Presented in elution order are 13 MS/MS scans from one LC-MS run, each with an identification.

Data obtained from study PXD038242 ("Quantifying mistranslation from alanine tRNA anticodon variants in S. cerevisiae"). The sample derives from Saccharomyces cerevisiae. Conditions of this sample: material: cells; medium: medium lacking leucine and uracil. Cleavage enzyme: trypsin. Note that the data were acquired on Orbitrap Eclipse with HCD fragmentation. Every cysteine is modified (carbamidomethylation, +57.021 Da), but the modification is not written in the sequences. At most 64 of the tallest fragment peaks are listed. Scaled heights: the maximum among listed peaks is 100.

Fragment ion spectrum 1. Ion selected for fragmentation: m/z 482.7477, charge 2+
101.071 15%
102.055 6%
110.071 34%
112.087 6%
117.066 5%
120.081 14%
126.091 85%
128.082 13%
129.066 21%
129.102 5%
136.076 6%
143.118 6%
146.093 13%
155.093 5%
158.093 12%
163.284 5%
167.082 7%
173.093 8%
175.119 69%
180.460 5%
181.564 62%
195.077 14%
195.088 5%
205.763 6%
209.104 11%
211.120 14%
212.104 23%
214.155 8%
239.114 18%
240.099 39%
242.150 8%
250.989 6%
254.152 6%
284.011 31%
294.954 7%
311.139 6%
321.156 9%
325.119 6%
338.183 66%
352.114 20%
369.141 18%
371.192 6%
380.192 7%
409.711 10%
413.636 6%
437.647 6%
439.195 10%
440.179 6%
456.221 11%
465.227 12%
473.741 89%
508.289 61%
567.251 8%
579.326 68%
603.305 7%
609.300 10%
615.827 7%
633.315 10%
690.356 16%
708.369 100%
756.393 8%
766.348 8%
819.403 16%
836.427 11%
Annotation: 175.119 y1 +R, 338.183 y2 +Y, 508.289 y3 +K(ac), 579.326 y4 +A, 708.369 y5 +E, 836.427 y6 +Q, 158.093 y1-17, 321.156 y2-17, 690.356 y5-18, 819.403 y6-17, 409.711 y6-18^2, 239.114 b2-18, 240.099 b2-17, 369.141 b3-17, 439.195 b4-18, 440.179 b4-17, 609.300 b5-18, 101.071 a1, 473.741 precursor-18^2, 214.155 int(AK(ac)-28), 242.150 int(AK(ac)), 371.192 int(EAK(ac)), 102.055 immonium E, 112.087 immonium R-17, 126.091 immonium K(ac)-17, 136.076 immonium Y, 143.118 immonium K(ac)
First choice: QQEAK(ac)YR, probability 99%
Chemical formula: C41H65N13O14; Bonds covered: 6 of 6; Observed mass: 963.481 Da

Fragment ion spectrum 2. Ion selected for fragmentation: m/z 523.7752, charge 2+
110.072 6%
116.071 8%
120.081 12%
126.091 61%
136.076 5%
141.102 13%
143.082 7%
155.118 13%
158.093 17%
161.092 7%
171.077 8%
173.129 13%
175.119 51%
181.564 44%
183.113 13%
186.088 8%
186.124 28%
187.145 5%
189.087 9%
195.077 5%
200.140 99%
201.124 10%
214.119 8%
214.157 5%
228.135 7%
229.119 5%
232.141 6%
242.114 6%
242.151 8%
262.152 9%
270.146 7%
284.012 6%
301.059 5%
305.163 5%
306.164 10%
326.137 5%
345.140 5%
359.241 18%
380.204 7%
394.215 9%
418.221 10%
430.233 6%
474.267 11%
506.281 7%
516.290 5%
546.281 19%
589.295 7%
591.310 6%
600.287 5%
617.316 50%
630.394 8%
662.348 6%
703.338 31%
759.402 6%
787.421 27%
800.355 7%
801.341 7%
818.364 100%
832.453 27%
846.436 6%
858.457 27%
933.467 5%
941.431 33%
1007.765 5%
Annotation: 175.119 y1 +R, 418.221 y3 +GW, 546.281 y4 +Q, 617.316 y5 +A, 787.421 y6 +K(ac), 394.215 y6^2, 858.457 y7 +A, 189.087 b2 +ST, 430.233 b4 +AK(ac), 158.093 y1-17, 600.287 y5-17, 171.077 b2-18, 242.114 b3-18, 306.164 b6-18^2, 161.092 a2, 126.091 immonium K(ac)-17
First choice: STAK(ac)AQGWR, probability 99%
Chemical formula: C45H71N15O14; Bonds covered: 6 of 8; Observed mass: 1045.536 Da

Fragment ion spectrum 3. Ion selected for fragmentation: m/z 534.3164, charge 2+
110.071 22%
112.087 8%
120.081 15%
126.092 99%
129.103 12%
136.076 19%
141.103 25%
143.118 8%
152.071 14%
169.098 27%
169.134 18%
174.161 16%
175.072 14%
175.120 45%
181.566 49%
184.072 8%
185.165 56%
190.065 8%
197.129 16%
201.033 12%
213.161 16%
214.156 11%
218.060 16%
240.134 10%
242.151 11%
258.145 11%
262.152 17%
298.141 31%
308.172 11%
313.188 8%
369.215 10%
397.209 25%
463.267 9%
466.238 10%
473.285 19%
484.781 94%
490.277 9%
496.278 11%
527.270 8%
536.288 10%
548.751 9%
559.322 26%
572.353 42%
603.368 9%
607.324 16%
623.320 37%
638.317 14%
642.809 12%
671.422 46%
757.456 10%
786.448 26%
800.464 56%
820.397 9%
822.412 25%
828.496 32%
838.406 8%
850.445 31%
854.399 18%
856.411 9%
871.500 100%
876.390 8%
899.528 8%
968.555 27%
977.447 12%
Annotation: 175.120 y1 +R, 473.285 y3 +K(ac)Q, 572.353 y4 +V, 671.422 y5 +V, 800.464 y6 +E, 871.500 y7 +A, 968.555 y8 +P, 484.781 y8^2, 197.129 b2 +VP, 397.209 b4 +AE, 496.278 b5 +V, 169.134 a2, 369.215 a4, 298.141 int(PAE), 112.087 immonium R-17, 126.092 immonium K(ac)-17, 143.118 immonium K(ac)
First choice: VPAEVVK(ac)QR, probability 99%
Chemical formula: C47H82N14O14; Bonds covered: 7 of 8; Observed mass: 1066.618 Da

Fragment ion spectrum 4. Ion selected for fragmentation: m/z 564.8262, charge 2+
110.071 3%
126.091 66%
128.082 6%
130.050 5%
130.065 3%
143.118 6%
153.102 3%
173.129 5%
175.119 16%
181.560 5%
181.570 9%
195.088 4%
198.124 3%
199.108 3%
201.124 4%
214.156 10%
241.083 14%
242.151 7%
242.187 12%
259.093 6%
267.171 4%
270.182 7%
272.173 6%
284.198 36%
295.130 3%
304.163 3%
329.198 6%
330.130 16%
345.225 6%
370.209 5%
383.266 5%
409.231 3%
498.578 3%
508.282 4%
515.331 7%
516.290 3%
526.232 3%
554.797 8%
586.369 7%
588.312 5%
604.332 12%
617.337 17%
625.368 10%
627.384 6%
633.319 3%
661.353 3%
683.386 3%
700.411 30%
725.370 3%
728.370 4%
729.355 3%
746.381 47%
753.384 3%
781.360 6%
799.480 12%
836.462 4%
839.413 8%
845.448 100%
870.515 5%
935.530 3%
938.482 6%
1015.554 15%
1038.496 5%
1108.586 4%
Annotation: 175.119 y1 +R, 516.290 y4 +NNI, 617.337 y5 +T, 746.381 y6 +E, 845.448 y7 +V, 1015.554 y8 +K(ac), 508.282 y8^2, 284.198 b2 +IK(ac), 383.266 b3 +V, 728.370 y6-18, 729.355 y6-17, 267.171 b2-17, 126.091 immonium K(ac)-17, 143.118 immonium K(ac)
First choice: IK(ac)VETNNIR, probability 99%
Chemical formula: C48H85N15O16; Bonds covered: 6 of 8; Observed mass: 1127.638 Da

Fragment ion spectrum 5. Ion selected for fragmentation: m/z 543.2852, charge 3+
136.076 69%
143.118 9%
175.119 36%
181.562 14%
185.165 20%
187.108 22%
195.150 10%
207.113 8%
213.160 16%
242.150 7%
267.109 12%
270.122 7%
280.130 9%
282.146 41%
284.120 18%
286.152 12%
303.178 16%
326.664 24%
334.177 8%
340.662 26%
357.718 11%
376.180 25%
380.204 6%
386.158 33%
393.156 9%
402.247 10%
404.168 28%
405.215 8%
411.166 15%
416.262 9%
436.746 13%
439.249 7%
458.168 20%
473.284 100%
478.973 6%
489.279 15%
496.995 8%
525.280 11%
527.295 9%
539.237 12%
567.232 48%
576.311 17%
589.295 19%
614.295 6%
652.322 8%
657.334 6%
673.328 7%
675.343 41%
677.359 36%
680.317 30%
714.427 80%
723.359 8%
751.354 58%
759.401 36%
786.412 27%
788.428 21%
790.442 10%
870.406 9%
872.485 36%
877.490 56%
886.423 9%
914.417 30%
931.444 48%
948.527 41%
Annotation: 175.119 y1 +R, 303.178 y2 +Q, 416.262 y3 +I, 473.284 y4 +G, 714.427 y6 +K(ac)A, 357.718 y6^2, 877.490 y7 +Y, 439.249 y7^2, 948.527 y8 +A, 267.109 b2 +HE, 404.168 b3 +H, 567.232 b4 +Y, 284.120 b4^2, 680.317 b5 +L, 340.662 b5^2, 751.354 b6 +A, 376.180 b6^2, 914.417 b7 +Y, 286.152 y2-17, 527.295 y5-17, 386.158 b3-18, 539.237 a4, 652.322 a5, 723.359 a6, 886.423 a7, 242.150 int(K(ac)A), 334.177 int(YK(ac)), 405.215 int(AYK(ac)), 136.076 immonium Y, 143.118 immonium K(ac)
First choice: HEHYLAYK(ac)AGIQR, probability 99%
Chemical formula: C74H110N22O20; Bonds covered: 10 of 12; Observed mass: 1626.834 Da

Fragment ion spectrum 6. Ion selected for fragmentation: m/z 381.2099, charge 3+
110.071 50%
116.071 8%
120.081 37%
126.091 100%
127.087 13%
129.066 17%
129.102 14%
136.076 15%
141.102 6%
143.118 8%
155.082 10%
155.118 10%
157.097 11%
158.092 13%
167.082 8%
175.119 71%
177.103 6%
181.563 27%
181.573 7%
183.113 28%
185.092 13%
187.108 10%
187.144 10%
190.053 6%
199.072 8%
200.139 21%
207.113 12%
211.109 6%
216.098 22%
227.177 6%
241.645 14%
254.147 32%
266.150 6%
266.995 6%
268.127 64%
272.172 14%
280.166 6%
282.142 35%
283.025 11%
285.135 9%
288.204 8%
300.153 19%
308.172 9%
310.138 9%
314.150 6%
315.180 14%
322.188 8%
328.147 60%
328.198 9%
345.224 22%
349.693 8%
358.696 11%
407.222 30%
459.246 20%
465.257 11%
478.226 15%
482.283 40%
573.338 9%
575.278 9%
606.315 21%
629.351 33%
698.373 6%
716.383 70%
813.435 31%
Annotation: 175.119 y1 +R, 345.224 y2 +K(ac), 482.283 y3 +H, 241.645 y3^2, 629.351 y4 +F, 315.180 y4^2, 716.383 y5 +S, 358.696 y5^2, 813.435 y6 +P, 407.222 y6^2, 216.098 b2 +TN, 158.092 y1-17, 328.198 y2-17, 465.257 y3-17, 698.373 y5-18, 349.693 y5-18^2, 199.072 b2-17, 157.097 int(PS-28), 167.082 int(PS-18), 185.092 int(PS), 285.135 int(FH), 308.172 int(HK(ac)), 110.071 immonium H, 120.081 immonium F, 126.091 immonium K(ac)-17, 143.118 immonium K(ac)
First choice: TNLPSFHK(ac)R, probability 99%
Chemical formula: C51H80N16O14; Bonds covered: 7 of 8; Observed mass: 1140.608 Da

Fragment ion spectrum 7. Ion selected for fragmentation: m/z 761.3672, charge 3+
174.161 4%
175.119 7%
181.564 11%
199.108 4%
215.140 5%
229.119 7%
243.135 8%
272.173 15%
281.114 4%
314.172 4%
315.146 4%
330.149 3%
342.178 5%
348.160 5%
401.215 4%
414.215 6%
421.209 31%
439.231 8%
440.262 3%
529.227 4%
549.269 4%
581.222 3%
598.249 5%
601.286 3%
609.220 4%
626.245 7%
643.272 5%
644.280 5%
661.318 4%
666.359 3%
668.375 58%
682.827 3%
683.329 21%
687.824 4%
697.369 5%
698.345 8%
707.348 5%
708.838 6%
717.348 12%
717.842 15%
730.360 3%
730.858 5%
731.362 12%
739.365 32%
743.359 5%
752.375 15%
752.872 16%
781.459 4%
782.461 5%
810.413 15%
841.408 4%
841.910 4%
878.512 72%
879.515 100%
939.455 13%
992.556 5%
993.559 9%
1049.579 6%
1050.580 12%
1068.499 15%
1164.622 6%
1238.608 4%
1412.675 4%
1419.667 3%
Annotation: 175.119 y1 +R, 439.231 y3 +TY, 666.359 y5 +NI, 810.413 y7 +GS, 939.455 y8 +E, 1068.499 y9 +E, 1238.608 y10 +K(ac), 1412.675 y12 +SS, 841.408 y15^2 +PTA, 243.135 b2 +IE, 314.172 b3 +A, 601.286 b6 +ASE, 698.345 b7 +P, 215.140 a2, 841.910 y15^2 13C
First choice: IEAASEPTASSK(ac)EEGSNITYR, probability 90%
Chemical formula: C95H152N26O39; Bonds covered: 12 of 20; Observed mass: 2281.080 Da

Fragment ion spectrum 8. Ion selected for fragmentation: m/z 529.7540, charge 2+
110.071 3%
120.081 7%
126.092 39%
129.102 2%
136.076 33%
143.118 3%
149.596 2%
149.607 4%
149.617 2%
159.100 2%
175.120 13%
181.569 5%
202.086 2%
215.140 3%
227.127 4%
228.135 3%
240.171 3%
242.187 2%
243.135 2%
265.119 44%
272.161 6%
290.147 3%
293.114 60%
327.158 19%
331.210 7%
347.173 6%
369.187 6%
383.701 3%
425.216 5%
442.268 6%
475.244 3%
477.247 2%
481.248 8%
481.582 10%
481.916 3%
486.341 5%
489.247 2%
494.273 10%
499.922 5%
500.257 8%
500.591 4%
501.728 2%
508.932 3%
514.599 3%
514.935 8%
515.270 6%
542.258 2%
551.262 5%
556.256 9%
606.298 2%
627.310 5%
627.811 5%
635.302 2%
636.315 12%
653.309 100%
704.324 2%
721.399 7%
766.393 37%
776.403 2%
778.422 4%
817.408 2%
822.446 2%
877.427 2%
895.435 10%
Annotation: 175.120 y1 +R, 425.216 y3 +SY, 556.256 y4 +M, 653.309 y5 +P, 327.158 y5^2, 766.393 y6 +L, 383.701 y6^2, 895.435 y7 +E, 293.114 b2 +YE, 635.302 y5-18, 877.427 y7-18, 265.119 a2, 215.140 int(EL-28), 243.135 int(EL), 136.076 immonium Y
First choice: YELPMSYR, probability 99%
Chemical formula: C48H71N11O14S; Bonds covered: 6 of 7; Observed mass: 1057.493 Da

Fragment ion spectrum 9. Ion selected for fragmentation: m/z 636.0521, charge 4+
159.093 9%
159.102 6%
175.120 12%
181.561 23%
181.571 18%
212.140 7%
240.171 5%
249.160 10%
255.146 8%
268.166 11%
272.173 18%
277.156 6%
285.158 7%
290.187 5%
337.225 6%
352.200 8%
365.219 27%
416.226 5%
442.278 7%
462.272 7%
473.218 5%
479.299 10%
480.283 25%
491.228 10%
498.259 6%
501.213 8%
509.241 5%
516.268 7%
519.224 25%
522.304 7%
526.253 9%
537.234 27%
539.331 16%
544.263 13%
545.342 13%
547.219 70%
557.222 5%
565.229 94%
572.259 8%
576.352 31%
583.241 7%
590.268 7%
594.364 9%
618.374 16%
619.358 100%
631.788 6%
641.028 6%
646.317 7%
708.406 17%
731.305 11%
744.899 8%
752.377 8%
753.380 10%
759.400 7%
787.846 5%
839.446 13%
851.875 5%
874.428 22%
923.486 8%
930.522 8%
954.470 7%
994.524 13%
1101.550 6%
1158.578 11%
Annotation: 175.120 y1 +R, 545.342 y4 +SK(ac)I, 708.406 y5 +Y, 839.446 y6 +M, 516.268 y12^3, 731.305 b14^2, 787.846 b15^2 +L, 851.875 b16^2 +Q, 631.788 precursor-17^4
First choice: GGGHHSFEDAHTPMLQMYSK(ac)IR, probability 90%
Chemical formula: C110H165N33O33S2; Bonds covered: 7 of 21; Observed mass: 2540.179 Da

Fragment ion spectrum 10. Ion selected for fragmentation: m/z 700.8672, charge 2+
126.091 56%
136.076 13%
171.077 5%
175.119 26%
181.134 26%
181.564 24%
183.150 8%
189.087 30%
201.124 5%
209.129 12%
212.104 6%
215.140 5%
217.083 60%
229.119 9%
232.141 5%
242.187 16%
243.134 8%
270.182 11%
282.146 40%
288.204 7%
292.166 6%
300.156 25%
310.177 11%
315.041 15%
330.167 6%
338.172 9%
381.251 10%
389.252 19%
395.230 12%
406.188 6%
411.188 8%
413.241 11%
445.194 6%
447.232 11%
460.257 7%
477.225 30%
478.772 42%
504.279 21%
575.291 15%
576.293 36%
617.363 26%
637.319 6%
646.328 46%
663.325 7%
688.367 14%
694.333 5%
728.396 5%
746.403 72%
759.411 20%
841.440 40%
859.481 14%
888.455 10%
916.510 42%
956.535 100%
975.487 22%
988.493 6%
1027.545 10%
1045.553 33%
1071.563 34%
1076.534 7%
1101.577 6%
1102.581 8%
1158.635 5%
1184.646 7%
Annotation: 175.119 y1 +R, 406.188 y3 +AC, 477.225 y4 +A, 576.293 y5 +V, 746.403 y6 +K(ac), 859.481 y7 +L, 956.535 y8 +P, 478.772 y8^2, 1071.563 y9 +D, 1184.646 y10 +I, 217.083 b2 +SE, 330.167 b3 +I, 445.194 b4 +D, 637.319 b6-18, 189.087 a2, 381.251 int(PLK(ac)), 126.091 immonium K(ac)-17
First choice: SEIDPLK(ac)VAACR, probability 99%
Chemical formula: C59H101N17O20S; Bonds covered: 9 of 11; Observed mass: 1399.720 Da

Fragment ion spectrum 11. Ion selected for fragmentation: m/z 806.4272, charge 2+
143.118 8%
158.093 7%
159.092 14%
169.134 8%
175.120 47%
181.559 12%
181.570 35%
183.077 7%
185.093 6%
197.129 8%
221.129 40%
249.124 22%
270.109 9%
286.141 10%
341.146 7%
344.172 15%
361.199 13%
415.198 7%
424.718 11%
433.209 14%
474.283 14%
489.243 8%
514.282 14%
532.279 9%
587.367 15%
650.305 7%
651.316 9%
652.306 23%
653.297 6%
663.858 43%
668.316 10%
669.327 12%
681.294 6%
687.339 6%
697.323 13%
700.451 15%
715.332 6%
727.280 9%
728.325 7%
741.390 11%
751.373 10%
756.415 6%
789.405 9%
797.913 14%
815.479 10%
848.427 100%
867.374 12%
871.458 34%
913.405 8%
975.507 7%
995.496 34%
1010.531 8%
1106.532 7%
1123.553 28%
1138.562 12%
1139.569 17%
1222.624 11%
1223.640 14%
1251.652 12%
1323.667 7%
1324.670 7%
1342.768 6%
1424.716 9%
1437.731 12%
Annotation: 175.120 y1 +R, 361.199 y2 +W, 474.283 y3 +I, 871.458 y6 +PWN, 514.282 y7^2 +R, 663.858 y9^2 +K(ac)E, 286.141 b3 +GLD, 741.390 b6 +K(ac)ER, 1138.562 b9 +PWN, 1251.652 b10 +I, 1437.731 b11 +W, 158.093 y1-17, 344.172 y2-17, 1010.531 y7-17, 1139.569 y8-17, 1424.716 y10-17, 143.118 a2, 797.913 precursor-17^2, 159.092 immonium W
First choice: GLDK(ac)ERPWNIWR, probability 99%
Chemical formula: C74H110N22O19; Bonds covered: 6 of 11; Observed mass: 1610.840 Da

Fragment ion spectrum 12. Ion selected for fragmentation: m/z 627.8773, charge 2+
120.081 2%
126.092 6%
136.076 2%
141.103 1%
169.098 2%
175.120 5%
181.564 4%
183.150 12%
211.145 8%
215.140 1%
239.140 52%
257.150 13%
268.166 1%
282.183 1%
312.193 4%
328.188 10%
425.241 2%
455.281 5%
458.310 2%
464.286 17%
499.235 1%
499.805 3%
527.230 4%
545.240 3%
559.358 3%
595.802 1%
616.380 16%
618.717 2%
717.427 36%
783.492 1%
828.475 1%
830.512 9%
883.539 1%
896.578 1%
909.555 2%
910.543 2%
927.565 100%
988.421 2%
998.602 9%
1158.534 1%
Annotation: 175.120 y1 +R, 458.310 y3 +IK(ac), 559.358 y4 +T, 616.380 y5 +G, 717.427 y6 +T, 830.512 y7 +I, 927.565 y8 +P, 464.286 y8^2, 998.602 y9 +A, 499.805 y9^2, 257.150 b2 +(ac)-TI, 328.188 b3 +A, 425.241 b4 +P, 909.555 y8-18, 910.543 y8-17, 455.281 y8-18^2, 239.140 b2-18, 141.103 int(AP-28), 169.098 int(AP), 183.150 int(PI-28), 211.145 int(PI), 215.140 int(IT), 282.183 int(IAP), 312.193 int(PIT), 126.092 immonium K(ac)-17
First choice: (ac)-TIAPITGTIK(ac)R, probability 99%
Chemical formula: C56H99N15O17; Bonds covered: 8 of 10; Observed mass: 1253.740 Da

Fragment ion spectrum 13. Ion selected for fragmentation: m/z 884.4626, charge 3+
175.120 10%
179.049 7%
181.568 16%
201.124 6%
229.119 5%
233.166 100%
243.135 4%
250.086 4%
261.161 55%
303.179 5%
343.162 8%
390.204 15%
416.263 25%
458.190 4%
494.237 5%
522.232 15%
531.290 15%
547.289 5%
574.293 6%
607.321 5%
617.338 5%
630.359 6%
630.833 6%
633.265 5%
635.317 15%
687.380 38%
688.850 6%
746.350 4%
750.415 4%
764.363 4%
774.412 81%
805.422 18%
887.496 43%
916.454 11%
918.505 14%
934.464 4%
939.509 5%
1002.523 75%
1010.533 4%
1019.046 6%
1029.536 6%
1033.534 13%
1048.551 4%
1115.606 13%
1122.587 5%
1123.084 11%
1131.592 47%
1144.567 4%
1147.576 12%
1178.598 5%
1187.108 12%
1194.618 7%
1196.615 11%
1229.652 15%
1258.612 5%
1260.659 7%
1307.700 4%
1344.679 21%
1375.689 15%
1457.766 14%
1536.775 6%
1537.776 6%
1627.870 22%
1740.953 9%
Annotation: 175.120 y1 +R, 303.179 y2 +Q, 416.263 y3 +L, 531.290 y4 +D, 630.359 y5 +V, 687.380 y6 +G, 774.412 y7 +S, 887.496 y8 +I, 1002.523 y9 +D, 1115.606 y10 +I, 1229.652 y11 +N, 1344.679 y12 +D, 1457.766 y13 +I, 1627.870 y14 +K(ac), 1740.953 y15 +I, 939.509 y16^2 +H, 1131.592 y20^2, 261.161 b2 +FL, 390.204 b3 +E, 1194.618 b10, 1307.700 b11 +I, 1536.775 b13 +DN, 1122.587 y20-18^2, 1123.084 y20-17^2, 1187.108 y21-18^2, 233.166 a2, 201.124 int(IS), 229.119 int(ID), 243.135 int(LE), 343.162 int(IDN), 458.190 int(DNID), 522.232 int(PETGH), 635.317 int(PETGHI), 1537.776 b13 13C
First choice: FLEPETGHIK(ac)IDNIDISGVDLQR, probability 99%
Chemical formula: C117H187N31O39; Bonds covered: 18 of 22; Observed mass: 2650.366 Da